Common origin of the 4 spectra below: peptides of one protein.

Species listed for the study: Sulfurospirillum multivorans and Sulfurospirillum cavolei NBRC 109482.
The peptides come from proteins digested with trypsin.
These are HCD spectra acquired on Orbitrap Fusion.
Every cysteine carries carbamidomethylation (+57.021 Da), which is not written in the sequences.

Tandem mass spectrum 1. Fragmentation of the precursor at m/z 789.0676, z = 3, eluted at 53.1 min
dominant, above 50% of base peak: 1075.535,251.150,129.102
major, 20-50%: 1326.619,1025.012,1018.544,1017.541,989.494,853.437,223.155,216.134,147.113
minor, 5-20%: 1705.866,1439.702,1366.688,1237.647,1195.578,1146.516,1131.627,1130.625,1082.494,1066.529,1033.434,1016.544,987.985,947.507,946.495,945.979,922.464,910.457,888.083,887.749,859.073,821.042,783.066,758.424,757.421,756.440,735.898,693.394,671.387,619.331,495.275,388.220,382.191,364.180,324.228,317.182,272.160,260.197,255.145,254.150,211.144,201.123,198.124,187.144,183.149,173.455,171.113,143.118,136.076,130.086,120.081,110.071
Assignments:
- y1-H2O, 129.102
- y1-NH3, 130.086
- Imm-Y, 136.076
- y1, 147.113
- b2-H2O, 198.124
- b2, 216.134
- y2, 260.197
- b3, 317.182
- b4, 388.220
- y5, 619.331
- precursor-H2O+++, 783.066
- y14++, 853.437
- y15++, 910.457
- b17++, 922.464
- y16++, 945.979
- b18++, 987.985
- y17++, 989.494
- y18++, 1025.012
- y19-H2O++, 1066.529
- y19++, 1075.535
- y10, 1237.647
- y11, 1366.688
- y14, 1705.866
Top candidate: SKTASANPELEEAYRVPMMLK [confident, 99%]

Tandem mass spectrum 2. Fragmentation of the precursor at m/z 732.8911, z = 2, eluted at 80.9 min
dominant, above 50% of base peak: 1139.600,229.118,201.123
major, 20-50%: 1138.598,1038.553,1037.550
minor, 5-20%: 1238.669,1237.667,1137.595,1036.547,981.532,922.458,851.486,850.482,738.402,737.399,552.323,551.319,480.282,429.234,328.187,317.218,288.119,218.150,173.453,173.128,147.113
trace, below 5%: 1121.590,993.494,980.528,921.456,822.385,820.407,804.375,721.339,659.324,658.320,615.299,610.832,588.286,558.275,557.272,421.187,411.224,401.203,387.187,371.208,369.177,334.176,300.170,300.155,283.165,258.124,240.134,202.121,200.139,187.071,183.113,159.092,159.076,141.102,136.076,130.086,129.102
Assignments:
- y1-H2O, 129.102
- y1-NH3, 130.086
- Imm-Y, 136.076
- y1, 147.113
- int. TG, 159.076
- Imm-W, 159.092
- int. GE, 187.071
- y2-H2O, 200.139
- a2, 201.123
- y2, 218.150
- b2, 229.118
- int. WA, 258.124
- int. TGE, 288.119
- int. GEL, 300.155
- int. LW, 300.170
- y3, 317.218
- b3, 328.187
- int. AYV, 334.176
- int. LWA, 371.208
- int. VTGE, 387.187
- int. TGEL, 401.203
- b4-H2O, 411.224
- int. WAY, 421.187
- b4, 429.234
- y4, 480.282
- y5, 551.319
- b6, 615.299
- y6, 737.399
- y7, 850.482
- y9, 1036.547
- y10, 1137.595
Top candidate: DLVTGELWAYVAK [confident, 99%]

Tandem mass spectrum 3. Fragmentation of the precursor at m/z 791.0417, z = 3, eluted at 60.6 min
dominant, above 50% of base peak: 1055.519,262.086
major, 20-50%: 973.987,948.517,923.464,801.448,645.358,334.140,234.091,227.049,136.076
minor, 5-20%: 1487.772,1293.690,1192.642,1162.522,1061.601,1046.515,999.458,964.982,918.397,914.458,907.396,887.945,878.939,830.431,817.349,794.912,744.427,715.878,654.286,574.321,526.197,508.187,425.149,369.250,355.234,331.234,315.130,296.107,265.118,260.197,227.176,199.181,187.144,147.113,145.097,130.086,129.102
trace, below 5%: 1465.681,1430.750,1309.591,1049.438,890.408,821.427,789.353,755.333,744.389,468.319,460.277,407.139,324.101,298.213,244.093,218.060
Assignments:
- y1-H2O, 129.102
- y1-NH3, 130.086
- Imm-Y, 136.076
- y1, 147.113
- a2, 234.091
- int. NE, 244.093
- y2, 260.197
- b2, 262.086
- int. YT, 265.118
- int. CY-CO, 296.107
- int. ANE, 315.130
- int. CY, 324.101
- y3, 331.234
- b3-H2O, 407.139
- b3, 425.149
- y4, 460.277
- b4-H2O, 508.187
- b4, 526.197
- y5, 574.321
- y6, 645.358
- y13++, 715.878
- y14++, 744.389
- y7, 744.427
- y15++, 794.912
- y8, 801.448
- y16-H2O++, 821.427
- y16++, 830.431
- y17-H2O++, 878.939
- y17++, 887.945
- y18-H2O++, 914.458
- y18++, 923.464
- y9, 948.517
- y19-H2O++, 964.982
- y19++, 973.987
- y20-H2O++, 1046.515
- y20++, 1055.519
- y10, 1061.601
- y11, 1192.642
- y12, 1293.690
- y13, 1430.750
- y14, 1487.772
Top candidate: TCYTADATGHTMLFGVANEALK [confident, 99%]
Probable co-eluting peptide: LLAAVPAINDM(+15.99)ATIKGEQISSIGSQEMNNK (4+, m/z 790.66): b2 227.176, b3 298.213, b4 369.250, b5 468.319, y8 907.396

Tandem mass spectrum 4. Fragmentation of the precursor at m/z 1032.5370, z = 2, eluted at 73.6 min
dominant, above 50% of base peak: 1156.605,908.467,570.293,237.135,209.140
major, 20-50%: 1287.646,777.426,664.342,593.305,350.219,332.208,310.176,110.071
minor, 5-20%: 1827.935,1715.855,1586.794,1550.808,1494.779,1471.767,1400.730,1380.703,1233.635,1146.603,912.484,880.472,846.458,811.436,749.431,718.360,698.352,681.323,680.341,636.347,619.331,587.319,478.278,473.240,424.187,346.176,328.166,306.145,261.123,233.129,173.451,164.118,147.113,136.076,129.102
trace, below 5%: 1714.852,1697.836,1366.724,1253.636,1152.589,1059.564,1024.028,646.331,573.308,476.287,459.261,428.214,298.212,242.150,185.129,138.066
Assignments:
- Imm-H, 110.071
- y1-H2O, 129.102
- Imm-Y, 136.076
- y1, 147.113
- int. AL, 185.129
- a2, 209.140
- int. PY-CO, 233.129
- b2, 237.135
- int. IQ, 242.150
- int. PY, 261.123
- y2, 310.176
- int. PFT-H2O, 328.166
- b3-H2O, 332.208
- int. PFT, 346.176
- b3, 350.219
- int. PYY, 424.187
- int. IQDA, 428.214
- int. PFTL, 459.261
- y3, 473.240
- b4, 478.278
- y4, 570.293
- int. PFTLQ, 587.319
- b5, 593.305
- a6, 636.347
- b6-H2O, 646.331
- b6, 664.342
- y5-NH3, 681.323
- y5, 698.352
- a7, 749.431
- b7, 777.426
- y6, 811.436
- a8, 880.472
- b8, 908.467
- y7, 912.484
- precursor-NH3++, 1024.028
- b10, 1152.589
- y9, 1156.605
- b11, 1253.636
- y10, 1287.646
- b12, 1366.724
- y11, 1400.730
- y12, 1471.767
- b13, 1494.779
- y13, 1586.794
- y14-NH3, 1697.836
- y14, 1714.852
- y14 iso1, 1715.855
- y15, 1827.935
Top candidate: HVIQDALMPFTLQPYYK [confident, 99%]

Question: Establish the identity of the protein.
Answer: Fumarate reductase flavoprotein subunit (frdA, A0AA86AJI6, Sulfurospirillum multivorans).

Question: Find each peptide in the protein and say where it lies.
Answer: TCYTADATGHTMLFGVANEALK (149-170), DLVTGELWAYVAK (198-210), SKTASANPELEEAYRVPMMLK (513-533), HVIQDALMPFTLQPYYK (635-651).

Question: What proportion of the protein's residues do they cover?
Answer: 73 of its 661 residues (11%).